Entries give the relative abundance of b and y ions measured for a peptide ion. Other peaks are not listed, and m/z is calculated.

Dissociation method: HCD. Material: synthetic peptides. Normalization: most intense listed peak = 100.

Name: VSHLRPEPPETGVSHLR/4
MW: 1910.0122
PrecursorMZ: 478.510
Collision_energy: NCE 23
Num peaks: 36
175.119 10 y1
187.108 20 b2
213.135 10 y3++
256.651 45 y4++
257.149 10 y7+++
288.203 10 y2
297.180 10 b5++
306.185 10 y5++
324.167 10 b3
334.696 15 y6++
364.865 10 y10+++
385.219 25 y7++
410.227 25 b7++
425.262 30 y3
434.226 10 b12+++
440.230 5 y12+++
449.741 10 y8++
458.754 20 b8++
467.249 30 b13+++
492.264 15 y13+++
496.260 5 b14+++
498.267 10 y9++
507.280 5 b9++
512.294 90 y4
529.958 60 y14+++
546.793 40 y10++
571.801 40 b10++
575.645 100 y15+++
604.655 80 y16+++
622.325 15 b11++
650.836 80 b12++
659.841 10 y12++
668.384 20 y6
700.370 10 b13++
769.432 10 y7
819.447 10 b7

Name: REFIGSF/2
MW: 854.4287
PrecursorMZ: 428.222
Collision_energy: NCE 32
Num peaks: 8
166.086 100 y1
253.118 21 y2
286.151 13 b2
310.140 1 y3
433.219 59 b3
546.303 35 b4
603.325 65 b5
690.357 34 b6

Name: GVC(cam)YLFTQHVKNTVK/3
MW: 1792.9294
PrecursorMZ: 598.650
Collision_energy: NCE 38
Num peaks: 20
147.113 100 y1
157.097 89 b2
246.181 39 y2
317.128 74 b3
347.229 21 y3
413.251 26 y7++
461.272 49 y4
477.280 9 y8++
527.804 54 y9++
589.367 86 y5
601.338 71 y10++
657.880 56 y11++
688.435 57 y6
739.412 25 y12++
819.427 15 y13++
825.494 67 y7
953.553 18 y8
1054.600 40 y9
1201.669 32 y10
1314.753 11 y11